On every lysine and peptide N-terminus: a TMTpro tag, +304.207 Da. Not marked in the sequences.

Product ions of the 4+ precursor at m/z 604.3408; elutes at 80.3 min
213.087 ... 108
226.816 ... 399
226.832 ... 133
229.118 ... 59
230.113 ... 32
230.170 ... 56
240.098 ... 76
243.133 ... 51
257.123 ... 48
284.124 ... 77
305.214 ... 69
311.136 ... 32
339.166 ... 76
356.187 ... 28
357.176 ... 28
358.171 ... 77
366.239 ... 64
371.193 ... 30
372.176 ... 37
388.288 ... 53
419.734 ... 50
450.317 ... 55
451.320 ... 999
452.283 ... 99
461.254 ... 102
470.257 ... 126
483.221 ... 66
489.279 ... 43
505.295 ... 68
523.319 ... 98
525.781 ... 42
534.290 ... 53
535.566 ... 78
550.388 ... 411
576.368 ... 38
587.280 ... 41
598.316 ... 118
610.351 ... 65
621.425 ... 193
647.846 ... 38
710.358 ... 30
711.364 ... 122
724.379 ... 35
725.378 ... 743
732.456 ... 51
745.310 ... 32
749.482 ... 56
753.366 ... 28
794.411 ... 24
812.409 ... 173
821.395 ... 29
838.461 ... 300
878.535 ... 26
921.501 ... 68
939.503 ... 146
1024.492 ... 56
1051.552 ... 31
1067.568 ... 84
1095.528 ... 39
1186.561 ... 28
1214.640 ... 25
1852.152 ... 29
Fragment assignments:
| m/z | ion |
|---|---|
| 451.320 | y1 |
| 550.388 | y2 |
| 621.425 | y3 |
| 749.482 | y4 |
| 452.283 | b1 |
| 523.319 | b2 |
| 610.351 | b3 |
| 725.378 | b4 |
| 838.461 | b5 |
| 939.503 | b6 |
| 1067.568 | b7 |
| 732.456 | y4-NH3 |
| 921.501 | b6-H2O |
| 229.118 | int. DI |
| 230.113 | int. TQ |
| 243.133 | int. EL |
| 257.123 | int. QQ |
| 339.166 | int. QVE-H2O |
| 357.176 | int. QVE |
| 358.171 | int. TQQ |
| 371.193 | int. LEQ |
| 372.176 | int. ELE |
| 470.257 | int. QVEL |
| 305.214 | cleaved tag |
Top candidate: FASDITQQVELEQAVK (firm, 99%)
Formula: C95[13C]14H178N22[15N]4O34; Precursor error: -0.4 ppm; Backbone bonds with an ion: 11 of 15; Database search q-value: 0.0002; Protein match: Methyl-accepting chemotaxis protein (mcpA, Q6MJE7); Location: 396-411; Residues the ladder does not order: Q8-E12

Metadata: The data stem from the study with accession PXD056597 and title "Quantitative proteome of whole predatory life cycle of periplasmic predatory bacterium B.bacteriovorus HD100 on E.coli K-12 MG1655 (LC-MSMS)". Species sampled: Bdellovibrio bacteriovorus HD100. Sample conditions: strain: HD100 and K-12 MG1655; material: cell pellet; genotype: wild type; medium: Ca/HEPES buffer. Proteolysis: trypsin. Analysis was carried out on Orbitrap Fusion Lumos.